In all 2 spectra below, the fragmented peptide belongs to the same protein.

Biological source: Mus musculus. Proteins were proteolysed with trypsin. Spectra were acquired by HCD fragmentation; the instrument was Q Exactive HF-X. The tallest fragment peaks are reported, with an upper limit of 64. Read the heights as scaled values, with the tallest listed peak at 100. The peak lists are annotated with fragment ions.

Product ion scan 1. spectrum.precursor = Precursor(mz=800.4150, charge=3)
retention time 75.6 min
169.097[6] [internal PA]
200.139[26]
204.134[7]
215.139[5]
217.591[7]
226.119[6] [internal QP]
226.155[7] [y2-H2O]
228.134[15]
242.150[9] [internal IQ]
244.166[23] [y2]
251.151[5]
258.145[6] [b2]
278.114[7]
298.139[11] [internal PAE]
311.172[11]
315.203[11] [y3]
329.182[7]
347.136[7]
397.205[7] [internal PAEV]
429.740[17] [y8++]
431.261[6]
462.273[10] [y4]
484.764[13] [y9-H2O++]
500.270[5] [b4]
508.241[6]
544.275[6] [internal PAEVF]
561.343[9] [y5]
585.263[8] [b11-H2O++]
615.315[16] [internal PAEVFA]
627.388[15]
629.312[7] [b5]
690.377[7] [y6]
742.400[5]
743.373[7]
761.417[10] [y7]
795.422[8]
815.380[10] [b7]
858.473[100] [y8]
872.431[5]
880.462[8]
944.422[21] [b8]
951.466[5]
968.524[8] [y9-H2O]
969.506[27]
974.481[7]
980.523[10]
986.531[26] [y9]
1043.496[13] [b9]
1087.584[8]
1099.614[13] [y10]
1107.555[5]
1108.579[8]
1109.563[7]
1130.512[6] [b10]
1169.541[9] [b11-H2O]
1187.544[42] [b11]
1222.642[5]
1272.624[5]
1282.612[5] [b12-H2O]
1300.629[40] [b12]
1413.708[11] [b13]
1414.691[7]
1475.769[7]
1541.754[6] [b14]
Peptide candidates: {"KEEIEGEEVSGLIQPAEVFAPK": 0.99}

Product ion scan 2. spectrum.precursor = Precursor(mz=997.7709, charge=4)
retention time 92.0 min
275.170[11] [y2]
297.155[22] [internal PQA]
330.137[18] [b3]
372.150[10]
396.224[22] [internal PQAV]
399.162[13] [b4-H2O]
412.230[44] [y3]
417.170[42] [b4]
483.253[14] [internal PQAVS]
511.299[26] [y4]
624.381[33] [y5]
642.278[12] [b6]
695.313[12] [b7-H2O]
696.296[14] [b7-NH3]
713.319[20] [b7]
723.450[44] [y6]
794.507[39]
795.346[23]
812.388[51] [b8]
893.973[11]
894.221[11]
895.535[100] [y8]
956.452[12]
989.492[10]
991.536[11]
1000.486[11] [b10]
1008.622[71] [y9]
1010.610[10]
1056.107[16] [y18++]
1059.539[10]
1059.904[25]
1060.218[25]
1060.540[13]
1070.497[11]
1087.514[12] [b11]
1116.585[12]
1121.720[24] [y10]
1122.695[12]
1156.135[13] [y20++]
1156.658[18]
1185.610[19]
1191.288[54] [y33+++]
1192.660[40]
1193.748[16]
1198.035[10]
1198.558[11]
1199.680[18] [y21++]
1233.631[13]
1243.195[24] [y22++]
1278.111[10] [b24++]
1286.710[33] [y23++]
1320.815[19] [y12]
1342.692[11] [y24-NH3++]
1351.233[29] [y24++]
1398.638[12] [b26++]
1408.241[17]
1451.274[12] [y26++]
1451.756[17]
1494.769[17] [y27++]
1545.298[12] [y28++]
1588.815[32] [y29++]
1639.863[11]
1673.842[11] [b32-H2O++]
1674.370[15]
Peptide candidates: {"SQNSPQAVSTSSLESSSSIEQEKYLQALLTAVIVHQK": 0.99}

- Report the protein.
  Myotubularin-related protein 13 (Sbf2, E9PXF8).